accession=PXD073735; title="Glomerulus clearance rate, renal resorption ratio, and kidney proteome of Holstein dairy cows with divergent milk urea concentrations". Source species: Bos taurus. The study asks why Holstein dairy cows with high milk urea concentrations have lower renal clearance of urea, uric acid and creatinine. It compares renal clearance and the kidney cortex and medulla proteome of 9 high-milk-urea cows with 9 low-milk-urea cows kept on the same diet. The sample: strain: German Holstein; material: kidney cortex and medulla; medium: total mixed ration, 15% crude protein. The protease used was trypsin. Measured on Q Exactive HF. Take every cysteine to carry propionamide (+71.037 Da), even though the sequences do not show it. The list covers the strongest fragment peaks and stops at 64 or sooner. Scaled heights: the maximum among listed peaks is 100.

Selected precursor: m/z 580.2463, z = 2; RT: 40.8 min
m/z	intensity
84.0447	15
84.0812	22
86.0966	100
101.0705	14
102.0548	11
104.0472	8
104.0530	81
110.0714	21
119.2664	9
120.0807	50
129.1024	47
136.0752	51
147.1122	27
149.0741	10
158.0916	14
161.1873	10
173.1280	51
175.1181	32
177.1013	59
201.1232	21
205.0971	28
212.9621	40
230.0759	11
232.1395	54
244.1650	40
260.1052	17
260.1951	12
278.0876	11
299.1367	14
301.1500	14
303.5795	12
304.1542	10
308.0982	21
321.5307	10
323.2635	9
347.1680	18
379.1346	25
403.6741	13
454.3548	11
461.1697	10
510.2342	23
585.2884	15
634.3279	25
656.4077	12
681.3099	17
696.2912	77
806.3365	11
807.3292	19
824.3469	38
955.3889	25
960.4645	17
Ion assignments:
175.1181  y1
232.1395  y2
347.1680  y3
510.2342  y4
696.2912  y6
824.3469  y7
955.3889  y8
205.0971  b2
158.0916  y1-NH3
806.3365  y7-H2O
807.3292  y7-NH3
403.6741  y7-H2O 2+
177.1013  a2
260.1052  int MQ
84.0447  immonium Q-NH3
101.0705  immonium Q
104.0530  immonium M
120.0807  immonium F
136.0752  immonium Y
Candidate: GFMQDAYDGR, near certain, 99%
Calculated mass: 1158.4764 Da
Error: +1.4 ppm
Backbone bonds with an ion: 7 of 9
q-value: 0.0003
Observed mass: 1158.478 Da